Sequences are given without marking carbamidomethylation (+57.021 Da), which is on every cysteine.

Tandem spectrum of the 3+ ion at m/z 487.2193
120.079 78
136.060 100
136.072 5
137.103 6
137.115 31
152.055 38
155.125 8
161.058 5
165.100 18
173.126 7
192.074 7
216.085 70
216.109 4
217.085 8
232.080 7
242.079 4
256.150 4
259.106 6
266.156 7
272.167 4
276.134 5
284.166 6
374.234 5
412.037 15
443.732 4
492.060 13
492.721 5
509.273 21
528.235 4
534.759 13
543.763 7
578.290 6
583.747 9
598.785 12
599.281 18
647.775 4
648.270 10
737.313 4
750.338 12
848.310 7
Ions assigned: 120.079 -> immonium F, 137.115 -> y1-H2O, 155.125 -> y1, 259.106 -> b2-NH3, 266.156 -> y2-H2O, 276.134 -> b2, 284.166 -> y2, 443.732 -> y8-H3PO4^2+, 492.721 -> y8^2+, 509.273 -> y4, 528.235 -> y9^2+, 543.763 -> y10-H3PO4^2+, 578.290 -> y5-H3PO4, 583.747 -> y10-H2O^2+, 647.775 -> y11-H2O^2+, 648.270 -> y11-NH3^2+, 750.338 -> y7-H3PO4, 848.310 -> y7
Putative peptide: FQEAK(+8.01)GDS(+79.97)PQEK(+8.01)
Estimated confidence: secure, 99%
Modified residues: a heavy SILAC label on K5, phosphorylation on S8 and a heavy SILAC label on K12; Formula: C46[13C]12H91N12[15N]4O25P; Precursor mass error: -0.1 ppm; Explained intensity: 38%; Backbone bonds with an ion: 7 of 11; From protein: Transcription factor A, mitochondrial (TFAM, Q00059); Position in protein: 170-181

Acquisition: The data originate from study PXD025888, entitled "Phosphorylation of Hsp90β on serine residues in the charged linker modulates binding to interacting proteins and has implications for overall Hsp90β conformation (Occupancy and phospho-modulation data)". The origin of the sample is Homo sapiens. Note that the instrument was Orbitrap Fusion.